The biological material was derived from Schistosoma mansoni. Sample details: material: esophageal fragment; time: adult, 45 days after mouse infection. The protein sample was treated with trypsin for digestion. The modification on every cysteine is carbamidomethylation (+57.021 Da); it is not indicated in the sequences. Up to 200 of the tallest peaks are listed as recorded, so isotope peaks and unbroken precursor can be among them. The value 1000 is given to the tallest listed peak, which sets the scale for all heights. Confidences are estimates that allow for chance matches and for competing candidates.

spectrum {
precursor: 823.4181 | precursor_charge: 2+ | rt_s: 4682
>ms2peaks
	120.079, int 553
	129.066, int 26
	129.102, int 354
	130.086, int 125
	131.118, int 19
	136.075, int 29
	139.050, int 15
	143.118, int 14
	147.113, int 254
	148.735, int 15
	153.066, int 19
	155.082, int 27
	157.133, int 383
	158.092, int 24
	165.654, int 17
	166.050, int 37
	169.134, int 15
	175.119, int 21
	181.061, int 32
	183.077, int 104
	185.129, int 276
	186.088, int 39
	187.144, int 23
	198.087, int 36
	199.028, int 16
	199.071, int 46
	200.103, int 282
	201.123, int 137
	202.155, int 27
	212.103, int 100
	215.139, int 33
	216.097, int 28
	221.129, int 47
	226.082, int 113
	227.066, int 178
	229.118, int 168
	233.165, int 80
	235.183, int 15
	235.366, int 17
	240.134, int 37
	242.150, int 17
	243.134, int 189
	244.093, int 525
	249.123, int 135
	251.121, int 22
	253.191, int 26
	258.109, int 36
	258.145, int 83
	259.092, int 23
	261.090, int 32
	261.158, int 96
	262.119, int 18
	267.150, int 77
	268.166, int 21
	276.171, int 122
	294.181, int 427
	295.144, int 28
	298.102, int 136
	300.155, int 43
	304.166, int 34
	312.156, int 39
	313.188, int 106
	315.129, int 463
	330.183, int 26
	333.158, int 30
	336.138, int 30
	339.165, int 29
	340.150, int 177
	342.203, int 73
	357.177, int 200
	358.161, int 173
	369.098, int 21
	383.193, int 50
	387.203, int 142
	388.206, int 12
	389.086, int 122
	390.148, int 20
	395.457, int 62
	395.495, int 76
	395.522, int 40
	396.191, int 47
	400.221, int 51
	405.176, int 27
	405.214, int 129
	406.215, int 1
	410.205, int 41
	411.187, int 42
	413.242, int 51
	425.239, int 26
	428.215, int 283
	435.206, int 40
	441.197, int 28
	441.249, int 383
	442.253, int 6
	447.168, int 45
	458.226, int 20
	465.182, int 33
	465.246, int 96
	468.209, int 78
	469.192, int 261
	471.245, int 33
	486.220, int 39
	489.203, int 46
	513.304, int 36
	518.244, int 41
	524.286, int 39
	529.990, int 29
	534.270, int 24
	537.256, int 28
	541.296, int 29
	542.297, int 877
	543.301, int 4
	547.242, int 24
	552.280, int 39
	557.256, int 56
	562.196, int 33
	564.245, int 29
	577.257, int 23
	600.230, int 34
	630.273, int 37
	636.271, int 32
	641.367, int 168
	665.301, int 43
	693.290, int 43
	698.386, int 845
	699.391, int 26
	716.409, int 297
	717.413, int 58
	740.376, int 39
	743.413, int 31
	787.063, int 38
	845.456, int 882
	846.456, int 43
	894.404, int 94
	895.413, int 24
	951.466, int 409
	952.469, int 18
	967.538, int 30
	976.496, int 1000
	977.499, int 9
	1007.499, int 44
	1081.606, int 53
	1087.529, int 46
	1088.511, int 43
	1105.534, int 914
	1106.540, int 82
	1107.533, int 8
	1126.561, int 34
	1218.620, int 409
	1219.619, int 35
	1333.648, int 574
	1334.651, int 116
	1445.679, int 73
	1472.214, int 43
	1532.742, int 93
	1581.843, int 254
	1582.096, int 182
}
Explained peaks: 147.113 (y1+) | 294.181 (y2+) | 441.249 (y3+) | 542.297 (y4+) | 641.367 (y5+) | 698.386 (y6+) | 845.456 (y7+) | 976.496 (y8+) | 1105.534 (y9+) | 1218.620 (y10+) | 1333.648 (y11+) | 1532.742 (y13+) | 185.129 (b2+) | 313.188 (b3+) | 428.215 (b4+) | 541.296 (b5+) | 129.102 (y1-H2O+) | 130.086 (y1-NH3+) | 276.171 (y2-H2O+) | 524.286 (y4-H2O+) | 1088.511 (y9-NH3+) | 410.205 (b4-H2O+) | 411.187 (b4-NH3+) | 157.133 (a2+) | 400.221 (a4+) | 513.304 (a5+) | 200.103 (internal-AQ) | 201.123 (internal-VT) | 215.139 (internal-LE-CO) | 216.097 (internal-QD-CO) | 221.129 (internal-TF-CO) | 229.118 (internal-DL) | 240.134 (internal-GVT-H2O) | 243.134 (internal-LE) | 244.093 (internal-QD) | 249.123 (internal-TF) | 258.145 (internal-GVT) | 261.090 (internal-EM) | 267.150 (internal-FF-CO) | 295.144 (internal-FF) | 304.166 (internal-FGV) | 315.129 (internal-AQD) | 336.138 (internal-MFG) | 340.150 (internal-DLE-H2O) | 357.177 (internal-QDL) | 358.161 (internal-DLE) | 396.191 (internal-TFF) | 405.214 (internal-FGVT) | 435.206 (internal-MFGV) | 465.182 (internal-EMFG) | 486.220 (internal-QDLE) | 489.203 (internal-DLEM) | 120.079 (immonium F) | 406.215 (internal-FGVT M+1) | 442.253 (y3+ M+1) | 543.301 (y4+ M+1) | 699.391 (y6+ M+1) | 846.456 (y7+ M+1) | 977.499 (y8+ M+1) | 1106.540 (y9+ M+1) | 1219.619 (y10+ M+1) | 1334.651 (y11+ M+1)
Assignment: IAQDLEMFGVTFFK [confident]
Formula: C78H116N16O21S
Matched intensity: 71%
Species: Schistosoma mansoni
Observed mass: 1644.822 Da
Stretches of unproven order: none